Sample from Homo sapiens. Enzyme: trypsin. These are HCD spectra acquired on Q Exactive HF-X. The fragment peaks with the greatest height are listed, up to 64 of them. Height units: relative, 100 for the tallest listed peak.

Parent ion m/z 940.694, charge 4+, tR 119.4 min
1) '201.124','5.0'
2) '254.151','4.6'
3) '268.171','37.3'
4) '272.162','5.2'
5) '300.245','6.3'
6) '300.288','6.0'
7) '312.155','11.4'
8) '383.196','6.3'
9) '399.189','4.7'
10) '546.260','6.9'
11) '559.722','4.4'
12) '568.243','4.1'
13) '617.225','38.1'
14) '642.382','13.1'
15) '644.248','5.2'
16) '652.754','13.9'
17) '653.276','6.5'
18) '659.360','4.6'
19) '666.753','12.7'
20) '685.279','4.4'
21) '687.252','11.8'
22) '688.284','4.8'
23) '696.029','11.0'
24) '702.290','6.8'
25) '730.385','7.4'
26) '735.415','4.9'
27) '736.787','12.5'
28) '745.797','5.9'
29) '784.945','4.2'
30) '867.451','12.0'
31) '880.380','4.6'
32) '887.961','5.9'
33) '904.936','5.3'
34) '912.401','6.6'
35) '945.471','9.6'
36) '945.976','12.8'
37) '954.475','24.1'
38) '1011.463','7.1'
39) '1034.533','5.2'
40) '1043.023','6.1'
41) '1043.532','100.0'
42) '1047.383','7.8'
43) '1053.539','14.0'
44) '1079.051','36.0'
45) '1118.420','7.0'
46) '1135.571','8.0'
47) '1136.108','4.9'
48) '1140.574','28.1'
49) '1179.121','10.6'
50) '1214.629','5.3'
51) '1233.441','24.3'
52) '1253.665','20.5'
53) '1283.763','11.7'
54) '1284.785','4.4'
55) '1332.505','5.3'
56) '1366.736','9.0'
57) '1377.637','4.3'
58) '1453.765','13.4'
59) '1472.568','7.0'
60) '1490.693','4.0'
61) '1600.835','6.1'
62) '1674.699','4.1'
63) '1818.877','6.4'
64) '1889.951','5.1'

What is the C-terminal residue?
R = arginine.

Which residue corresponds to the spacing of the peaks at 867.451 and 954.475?
Observed difference: 87.024. Matching residue: serine (S). Residue mass: 87.032.

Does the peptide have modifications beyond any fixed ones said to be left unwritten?
Yes. On the peptide: phosphorylation on S3 and a heavy SILAC label on R36.

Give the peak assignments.
268.171 y2
383.196 y3
546.260 y4
730.385 y6
867.451 y7
954.475 y8
1053.539 y9
1140.574 y10
1253.665 y11
1366.736 y12
1453.765 y13
1600.835 y14
887.961 y16²⁺
1889.951 y17
945.471 y17²⁺
1043.532 y19²⁺
696.029 y19³⁺
1079.051 y20²⁺
1135.571 y21²⁺
1179.121 y22²⁺
1214.629 y23²⁺
687.252 b6
1047.383 b10
1118.420 b11
559.722 b11²⁺
1233.441 b12
617.225 b12²⁺
1332.505 b13
666.753 b13²⁺
702.290 b14²⁺
745.797 b15²⁺
1674.699 b17
1034.533 y19-H2O²⁺
568.243 b12-H3PO4²⁺
1472.568 b15-H2O
736.787 b15-H2O²⁺
201.124 int. SL
254.151 int. ASL-H2O
272.162 int. ASL
312.155 int. PVD
399.189 int. PVDS
945.976 y17²⁺ M+1

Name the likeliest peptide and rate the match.
ADS(+79.97)PHVSGSEADVASLAPVDSSFSLLSVSHALYDSR(+6.02) [0.95]

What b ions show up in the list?
b6, b10, b11, b12, b13, b14, b15 and b17.

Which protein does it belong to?
GATOR2 complex protein WDR24 (WDR24, Q96S15), residues 592 to 627.

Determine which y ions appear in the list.
y2, y3, y4, y6, y7, y8, y9, y10, y11, y12, y13, y14, y16, y17, y19, y20, y21, y22 and y23.